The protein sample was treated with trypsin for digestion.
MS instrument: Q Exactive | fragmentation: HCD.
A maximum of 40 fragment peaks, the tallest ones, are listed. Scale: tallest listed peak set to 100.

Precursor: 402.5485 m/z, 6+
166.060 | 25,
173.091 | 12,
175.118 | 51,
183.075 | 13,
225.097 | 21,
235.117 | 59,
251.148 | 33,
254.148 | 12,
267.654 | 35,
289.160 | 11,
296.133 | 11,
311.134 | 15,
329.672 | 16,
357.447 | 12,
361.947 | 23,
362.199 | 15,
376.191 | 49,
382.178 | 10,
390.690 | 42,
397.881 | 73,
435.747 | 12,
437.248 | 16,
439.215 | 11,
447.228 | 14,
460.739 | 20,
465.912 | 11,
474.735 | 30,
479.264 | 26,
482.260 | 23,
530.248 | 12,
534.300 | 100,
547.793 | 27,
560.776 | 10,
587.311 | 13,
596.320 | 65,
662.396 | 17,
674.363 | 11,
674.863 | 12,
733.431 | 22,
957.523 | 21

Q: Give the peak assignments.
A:
m/z 175.118: y1 +R
m/z 437.248: y3 +YV
m/z 534.300: y4 +P
m/z 267.654: y4 2+
m/z 662.396: y5 +K
m/z 733.431: y6 +A
m/z 435.747: y7 2+ +H
m/z 957.523: y8 +S
m/z 479.264: y8 2+
m/z 547.793: y9 2+ +H
m/z 596.320: y10 2+ +P
m/z 397.881: y10 3+
m/z 674.363: y12 2+ +GV
m/z 482.260: y13 3+ +P
m/z 560.776: b11 2+
m/z 587.311: y10-H2O 2+
m/z 183.075: b2-H2O
m/z 311.134: b3-H2O
m/z 390.690: b7-H2O 2+
m/z 439.215: b8-H2O 2+
m/z 474.735: b9-H2O 2+
m/z 173.091: a2
m/z 225.097: HS internal
m/z 235.117: PH internal
m/z 254.148: PGV internal
m/z 296.133: SHA internal
m/z 530.248: PHSHA internal
m/z 674.863: y12 2+ iso1

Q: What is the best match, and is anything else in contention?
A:
* EAQKHFGPAPGVPHSHAKPYVR: 0.99